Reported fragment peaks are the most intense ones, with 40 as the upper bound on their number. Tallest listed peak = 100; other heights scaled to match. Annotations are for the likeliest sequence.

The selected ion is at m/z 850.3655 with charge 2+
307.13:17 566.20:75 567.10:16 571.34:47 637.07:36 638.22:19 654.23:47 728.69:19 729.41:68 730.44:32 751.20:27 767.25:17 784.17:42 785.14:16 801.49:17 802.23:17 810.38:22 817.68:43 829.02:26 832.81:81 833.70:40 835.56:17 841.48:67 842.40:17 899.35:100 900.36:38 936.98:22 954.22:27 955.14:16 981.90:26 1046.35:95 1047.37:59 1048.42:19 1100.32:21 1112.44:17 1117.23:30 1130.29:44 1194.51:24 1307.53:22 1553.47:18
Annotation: 307.13 = y2 | 566.20 = y4 | 729.41 = y5 | 899.35 = y7 | 1046.35 = y8 | 1307.53 = y10 | 654.23 = b5 | 1553.47 = b12 | 841.48 = p-H2O(2+) | 567.10 = y4 iso1 | 730.44 = y5 iso1 | 900.36 = y7 iso1 | 1047.37 = y8 iso1
Ranked matches:
1) YNDNFFGLYC[+57.0215]VC[+57.0215]K (99%)
PTMs: carbamidomethylation on C10 and carbamidomethylation on C12 | Formula: C77H106N18O22S2 | Matched intensity: 47% | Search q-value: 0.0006 | From protein: Putative E3 ubiquitin-protein ligase UBR7 (Ubr7, Q8BU04) | Organism: Mus musculus | Neutral mass: 1698.716 Da

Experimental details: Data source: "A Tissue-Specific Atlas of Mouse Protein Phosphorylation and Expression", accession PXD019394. Derived from Mus musculus. The sample: run type: fraction series; material: testis; extract: phosphopeptides, SCX-IMAC enrichment; fraction: 7. The peptides come from proteins digested with trypsin. Spectra from LTQ Orbitrap, fragmentation method CID. Fragment m/z values are accurate only to about 0.5.